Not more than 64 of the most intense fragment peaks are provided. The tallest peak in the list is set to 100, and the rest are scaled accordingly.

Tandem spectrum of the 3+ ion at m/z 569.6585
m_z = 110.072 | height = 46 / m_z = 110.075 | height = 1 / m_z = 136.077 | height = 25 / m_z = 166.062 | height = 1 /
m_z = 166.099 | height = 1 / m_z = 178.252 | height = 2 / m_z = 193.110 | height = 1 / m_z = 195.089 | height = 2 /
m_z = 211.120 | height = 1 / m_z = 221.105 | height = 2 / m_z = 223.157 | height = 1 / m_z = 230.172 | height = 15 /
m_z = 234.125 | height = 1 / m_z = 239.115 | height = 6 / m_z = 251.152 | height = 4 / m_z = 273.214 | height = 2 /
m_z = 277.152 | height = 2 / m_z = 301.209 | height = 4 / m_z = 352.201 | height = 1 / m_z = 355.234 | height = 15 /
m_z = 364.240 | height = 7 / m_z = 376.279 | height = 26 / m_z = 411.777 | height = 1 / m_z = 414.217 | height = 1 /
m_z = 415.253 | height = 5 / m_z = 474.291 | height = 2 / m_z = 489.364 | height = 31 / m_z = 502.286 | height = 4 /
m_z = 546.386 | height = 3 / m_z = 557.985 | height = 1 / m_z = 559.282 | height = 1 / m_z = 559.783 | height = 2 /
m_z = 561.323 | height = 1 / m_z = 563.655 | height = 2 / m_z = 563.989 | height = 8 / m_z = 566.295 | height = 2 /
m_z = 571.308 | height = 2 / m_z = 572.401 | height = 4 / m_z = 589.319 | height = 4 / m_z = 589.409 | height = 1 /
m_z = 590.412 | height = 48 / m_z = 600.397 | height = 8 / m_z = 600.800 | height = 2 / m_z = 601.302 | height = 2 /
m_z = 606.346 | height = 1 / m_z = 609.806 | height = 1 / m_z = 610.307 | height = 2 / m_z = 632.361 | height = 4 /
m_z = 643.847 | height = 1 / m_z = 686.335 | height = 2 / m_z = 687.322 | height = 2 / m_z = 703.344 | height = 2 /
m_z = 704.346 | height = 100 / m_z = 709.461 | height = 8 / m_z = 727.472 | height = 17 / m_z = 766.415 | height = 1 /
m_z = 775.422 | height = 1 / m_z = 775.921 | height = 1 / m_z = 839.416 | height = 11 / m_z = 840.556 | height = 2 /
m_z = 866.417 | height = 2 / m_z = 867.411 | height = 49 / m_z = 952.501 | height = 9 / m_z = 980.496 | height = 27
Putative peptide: [TMT6plex]-ANSSDYLHTLK[TMT6plex] (99%)
PTMs: a TMT 6/10/11-plex tag on the N-terminus and a TMT 6/10/11-plex tag on K11; Molecular formula: C70[13C]8H125N17[15N]2O23; Explained intensity: 91%
Peak annotations:
m_z = 110.072 | height = 46 | label = imm. H / m_z = 110.075 | height = 1 | label = unknown / m_z = 136.077 | height = 25 | label = imm. Y / m_z = 166.062 | height = 1 | label = unknown /
m_z = 166.099 | height = 1 | label = unknown / m_z = 178.252 | height = 2 | label = unknown / m_z = 193.110 | height = 1 | label = unknown / m_z = 195.089 | height = 2 | label = unknown /
m_z = 211.120 | height = 1 | label = internal HT-CO / m_z = 221.105 | height = 2 | label = internal HT-H2O / m_z = 223.157 | height = 1 | label = internal LH-CO / m_z = 230.172 | height = 15 | label = tag ion /
m_z = 234.125 | height = 1 | label = unknown / m_z = 239.115 | height = 6 | label = internal HT / m_z = 251.152 | height = 4 | label = internal LH / m_z = 273.214 | height = 2 | label = a1 /
m_z = 277.152 | height = 2 | label = unknown / m_z = 301.209 | height = 4 | label = b1 / m_z = 352.201 | height = 1 | label = internal LHT / m_z = 355.234 | height = 15 | label = y4-H2O++ /
m_z = 364.240 | height = 7 | label = y4++ / m_z = 376.279 | height = 26 | label = y1 / m_z = 411.777 | height = 1 | label = y5-H2O++ / m_z = 414.217 | height = 1 | label = internal YLH /
m_z = 415.253 | height = 5 | label = b2 / m_z = 474.291 | height = 2 | label = a3 / m_z = 489.364 | height = 31 | label = y2 / m_z = 502.286 | height = 4 | label = b3 /
m_z = 546.386 | height = 3 | label = unknown / m_z = 557.985 | height = 1 | label = unknown / m_z = 559.282 | height = 1 | label = b8++ / m_z = 559.783 | height = 2 | label = unknown /
m_z = 561.323 | height = 1 | label = a4 / m_z = 563.655 | height = 2 | label = prec-H2O+++ / m_z = 563.989 | height = 8 | label = unknown / m_z = 566.295 | height = 2 | label = unknown /
m_z = 571.308 | height = 2 | label = b4-H2O / m_z = 572.401 | height = 4 | label = y3-H2O / m_z = 589.319 | height = 4 | label = b4 / m_z = 589.409 | height = 1 | label = unknown /
m_z = 590.412 | height = 48 | label = y3 / m_z = 600.397 | height = 8 | label = unknown / m_z = 600.800 | height = 2 | label = b9-H2O++ / m_z = 601.302 | height = 2 | label = b9-H2O++ isotope /
m_z = 606.346 | height = 1 | label = unknown / m_z = 609.806 | height = 1 | label = b9++ / m_z = 610.307 | height = 2 | label = b9++ isotope / m_z = 632.361 | height = 4 | label = unknown /
m_z = 643.847 | height = 1 | label = unknown / m_z = 686.335 | height = 2 | label = b5-H2O / m_z = 687.322 | height = 2 | label = b5-NH3 / m_z = 703.344 | height = 2 | label = unknown /
m_z = 704.346 | height = 100 | label = b5 / m_z = 709.461 | height = 8 | label = y4-H2O / m_z = 727.472 | height = 17 | label = y4 / m_z = 766.415 | height = 1 | label = unknown /
m_z = 775.422 | height = 1 | label = unknown / m_z = 775.921 | height = 1 | label = unknown / m_z = 839.416 | height = 11 | label = a6 / m_z = 840.556 | height = 2 | label = y5 /
m_z = 866.417 | height = 2 | label = unknown / m_z = 867.411 | height = 49 | label = b6 / m_z = 952.501 | height = 9 | label = a7 / m_z = 980.496 | height = 27 | label = b7

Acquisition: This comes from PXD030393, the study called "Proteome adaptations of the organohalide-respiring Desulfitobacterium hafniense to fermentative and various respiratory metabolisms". Origin (species): Desulfitobacterium hafniense DCB-2. Recorded for this sample: strain: DCB-2; material: cells; extract: OFF-Gel peptide fraction; fraction: 09. Proteins were cut into peptides with trypsin. Instrument: Orbitrap Fusion Lumos, HCD.